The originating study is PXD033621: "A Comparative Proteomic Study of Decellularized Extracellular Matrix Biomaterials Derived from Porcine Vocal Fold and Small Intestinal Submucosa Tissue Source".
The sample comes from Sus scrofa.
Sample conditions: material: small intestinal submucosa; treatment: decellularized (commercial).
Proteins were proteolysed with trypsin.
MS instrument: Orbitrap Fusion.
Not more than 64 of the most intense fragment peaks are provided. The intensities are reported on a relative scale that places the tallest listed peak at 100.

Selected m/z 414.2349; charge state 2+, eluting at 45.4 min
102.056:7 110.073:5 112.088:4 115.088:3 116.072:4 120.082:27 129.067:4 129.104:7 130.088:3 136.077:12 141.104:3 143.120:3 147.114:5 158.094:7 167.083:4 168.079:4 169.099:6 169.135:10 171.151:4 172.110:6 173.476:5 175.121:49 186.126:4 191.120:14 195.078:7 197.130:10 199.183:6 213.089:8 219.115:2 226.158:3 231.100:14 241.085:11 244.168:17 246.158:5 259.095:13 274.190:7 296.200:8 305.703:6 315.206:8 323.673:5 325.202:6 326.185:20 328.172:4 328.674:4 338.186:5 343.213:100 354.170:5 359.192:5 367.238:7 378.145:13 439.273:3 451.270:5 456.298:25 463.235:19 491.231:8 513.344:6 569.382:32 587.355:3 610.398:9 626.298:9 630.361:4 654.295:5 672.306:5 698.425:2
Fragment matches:
y1	175.121
y2	246.158
y3	343.213
y4	456.298
y5	569.382
y6	698.425
b2	259.095
y1-NH3	158.094
y3-H2O	325.202
y3-NH3	326.185
y4-NH3	439.273
b2-H2O	241.085
b3-H2O	354.170
a1	102.056
a2	231.100
internal PA-CO	141.104
internal PA	169.099
R-NH3 immonium	112.088
Possible identities:
- EELLPAR	near certain, 98%
Formula: C36H62N10O12
Calculated mass: 826.4549 Da
Mass error: +0.5 ppm
Explained intensity: 49%
Cleavages seen: 6 of 6